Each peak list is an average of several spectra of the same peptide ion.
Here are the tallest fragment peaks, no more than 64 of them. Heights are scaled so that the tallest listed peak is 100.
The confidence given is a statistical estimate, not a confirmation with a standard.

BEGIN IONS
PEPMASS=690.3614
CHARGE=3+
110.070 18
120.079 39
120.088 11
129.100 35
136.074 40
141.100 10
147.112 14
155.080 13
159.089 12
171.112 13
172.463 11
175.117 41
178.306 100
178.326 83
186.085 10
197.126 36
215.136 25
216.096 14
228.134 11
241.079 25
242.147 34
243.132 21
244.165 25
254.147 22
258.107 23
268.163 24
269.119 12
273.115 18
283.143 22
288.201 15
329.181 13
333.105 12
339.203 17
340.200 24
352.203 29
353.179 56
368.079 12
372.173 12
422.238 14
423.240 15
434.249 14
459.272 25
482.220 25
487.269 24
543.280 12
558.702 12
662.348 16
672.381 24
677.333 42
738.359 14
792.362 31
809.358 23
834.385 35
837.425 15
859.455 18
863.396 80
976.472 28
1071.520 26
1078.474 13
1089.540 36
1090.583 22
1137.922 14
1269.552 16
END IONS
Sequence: Q[Gln->pyro-Glu]IQEINTGILIAN[Deamidated]GADMKR, probability 99%
Modified residues: cyclisation to pyroglutamate on Q1 and deamidation on N13
Explained intensity: 25%
Cleavages seen: 8 of 18
Organism: Escherichia coli
Fragment assignments: 175.117: y1, 197.126: a2, 273.115: int. NTG, 329.181: int. INT, 353.179: b3, 434.249: y3, 482.220: b4, 677.333: y6, 792.362: y7, 863.396: y8, 976.472: y9

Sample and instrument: Sample from Escherichia coli. Peptides were fragmented with HCD.